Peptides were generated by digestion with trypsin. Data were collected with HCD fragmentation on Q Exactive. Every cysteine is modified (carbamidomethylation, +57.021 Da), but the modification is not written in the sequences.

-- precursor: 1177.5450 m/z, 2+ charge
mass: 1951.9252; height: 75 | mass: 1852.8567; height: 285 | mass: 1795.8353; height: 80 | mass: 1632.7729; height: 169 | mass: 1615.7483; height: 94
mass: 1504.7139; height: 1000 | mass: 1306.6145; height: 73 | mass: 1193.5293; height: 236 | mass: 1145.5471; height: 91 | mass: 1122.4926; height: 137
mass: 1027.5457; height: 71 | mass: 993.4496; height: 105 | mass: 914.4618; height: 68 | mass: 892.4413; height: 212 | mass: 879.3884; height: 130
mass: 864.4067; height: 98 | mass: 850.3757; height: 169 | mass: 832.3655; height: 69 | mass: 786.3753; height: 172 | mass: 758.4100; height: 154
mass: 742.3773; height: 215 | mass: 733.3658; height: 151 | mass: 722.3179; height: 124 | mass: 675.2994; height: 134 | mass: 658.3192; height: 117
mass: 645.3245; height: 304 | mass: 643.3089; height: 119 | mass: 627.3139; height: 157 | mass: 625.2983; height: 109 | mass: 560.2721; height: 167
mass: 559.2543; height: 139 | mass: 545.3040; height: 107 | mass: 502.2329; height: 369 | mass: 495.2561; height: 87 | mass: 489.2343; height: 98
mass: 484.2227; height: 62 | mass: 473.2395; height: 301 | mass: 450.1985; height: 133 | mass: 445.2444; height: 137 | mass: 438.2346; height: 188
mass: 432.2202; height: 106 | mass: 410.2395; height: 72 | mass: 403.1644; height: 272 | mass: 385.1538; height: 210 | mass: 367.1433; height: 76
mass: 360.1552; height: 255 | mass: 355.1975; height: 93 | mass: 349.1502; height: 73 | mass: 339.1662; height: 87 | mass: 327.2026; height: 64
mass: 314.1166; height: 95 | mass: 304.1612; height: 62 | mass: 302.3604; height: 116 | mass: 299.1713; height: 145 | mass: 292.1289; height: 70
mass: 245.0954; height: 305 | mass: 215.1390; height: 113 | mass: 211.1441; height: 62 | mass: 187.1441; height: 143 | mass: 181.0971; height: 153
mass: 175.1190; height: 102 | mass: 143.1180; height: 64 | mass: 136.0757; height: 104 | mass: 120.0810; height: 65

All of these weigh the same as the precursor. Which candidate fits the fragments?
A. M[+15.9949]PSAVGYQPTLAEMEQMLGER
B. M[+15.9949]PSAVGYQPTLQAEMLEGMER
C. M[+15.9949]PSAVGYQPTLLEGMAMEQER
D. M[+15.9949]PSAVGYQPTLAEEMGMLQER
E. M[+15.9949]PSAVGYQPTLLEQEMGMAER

M[+15.9949]PSAVGYQPTLAEEMGMLQER (D). Match counts for b and y ions: 18 for A, 15 for B, 16 for C, 21 for D and 15 for E.

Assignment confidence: almost certain
Assignments:
175.12 → y1
304.16 → y2
432.22 → y3
545.30 → y4
733.37 → y6
864.41 → y7
993.45 → y8
1122.49 → y9
1193.53 → y10
1306.61 → y11
1504.71 → y13
1632.77 → y14
1795.84 → y15
1852.86 → y16
1951.93 → y17
245.10 → b2
403.16 → b4
502.23 → b5
559.25 → b6
722.32 → b7
850.38 → b8
1615.75 → y14-NH3
181.10 → b2-CH4SO
314.12 → b3-H2O
339.17 → b4-CH4SO
385.15 → b4-H2O
438.23 → b5-CH4SO
484.22 → b5-H2O
495.26 → b6-CH4SO
658.32 → b7-CH4SO
786.38 → b8-CH4SO
832.37 → b8-H2O
1145.55 → parent-CH4SO++
187.14 → TL-CO internal
215.14 → TL internal
292.13 → YQ internal
349.15 → GYQ internal
355.20 → PSAV internal
136.08 → imm. Y